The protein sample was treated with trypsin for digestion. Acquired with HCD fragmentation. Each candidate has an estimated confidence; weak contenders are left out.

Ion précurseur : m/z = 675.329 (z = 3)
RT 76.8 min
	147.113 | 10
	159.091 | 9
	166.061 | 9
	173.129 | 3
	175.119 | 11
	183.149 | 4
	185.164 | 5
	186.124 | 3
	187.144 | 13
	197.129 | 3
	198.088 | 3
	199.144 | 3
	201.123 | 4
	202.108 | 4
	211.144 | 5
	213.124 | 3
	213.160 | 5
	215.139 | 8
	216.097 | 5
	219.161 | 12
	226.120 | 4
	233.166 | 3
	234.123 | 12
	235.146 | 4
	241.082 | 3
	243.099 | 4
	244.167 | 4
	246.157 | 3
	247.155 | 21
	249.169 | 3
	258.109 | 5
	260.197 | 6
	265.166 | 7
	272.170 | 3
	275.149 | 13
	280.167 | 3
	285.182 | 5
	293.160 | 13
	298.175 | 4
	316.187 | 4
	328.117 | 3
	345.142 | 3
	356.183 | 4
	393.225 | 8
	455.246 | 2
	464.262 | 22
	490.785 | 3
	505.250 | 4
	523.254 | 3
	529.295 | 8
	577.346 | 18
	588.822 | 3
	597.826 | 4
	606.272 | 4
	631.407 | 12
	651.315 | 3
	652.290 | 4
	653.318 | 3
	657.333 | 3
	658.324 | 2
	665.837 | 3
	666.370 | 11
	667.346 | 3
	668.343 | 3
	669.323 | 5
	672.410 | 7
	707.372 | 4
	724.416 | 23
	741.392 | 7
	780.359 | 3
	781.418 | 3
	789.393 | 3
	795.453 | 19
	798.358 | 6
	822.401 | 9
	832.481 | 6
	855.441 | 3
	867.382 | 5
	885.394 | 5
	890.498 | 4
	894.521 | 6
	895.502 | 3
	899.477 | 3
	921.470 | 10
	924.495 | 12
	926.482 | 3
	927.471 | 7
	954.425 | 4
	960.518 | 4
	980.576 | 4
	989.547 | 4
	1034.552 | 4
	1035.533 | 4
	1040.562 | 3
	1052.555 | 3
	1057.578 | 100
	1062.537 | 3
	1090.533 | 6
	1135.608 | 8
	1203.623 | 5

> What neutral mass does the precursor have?
2022.965 Da, the result of (m/z minus 1.00728) times 3.

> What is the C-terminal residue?
Arginine (R)

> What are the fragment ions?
[(175.119, "y1"), (226.120, "b2"), (246.157, "y2"), (345.142, "int. SQE"), (393.225, "y3"), (464.262, "y4"), (523.254, "b5-NH3"), (577.346, "y5"), (651.315, "b6-H2O"), (652.290, "b6-NH3"), (669.323, "b6"), (724.416, "y6"), (780.359, "b7-H2O"), (795.453, "y7"), (798.358, "b7"), (867.382, "b8-H2O"), (885.394, "b8"), (924.495, "y8"), (954.425, "b9-H2O"), (1034.552, "y9-H2O"), (1035.533, "y9-NH3"), (1052.555, "y9")]

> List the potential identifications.
1. QPVSQEESSQEAFIAFAR (prob. 99%)
Further peaks fit a co-eluting peptide: TLTIVDTGIGMTK, charge 2, m/z 675.37; its peaks: y1 147.113, b2 215.139, b3 316.187, y7 707.372, y8 822.401, y9 921.470, y11 1135.608, b12 1203.623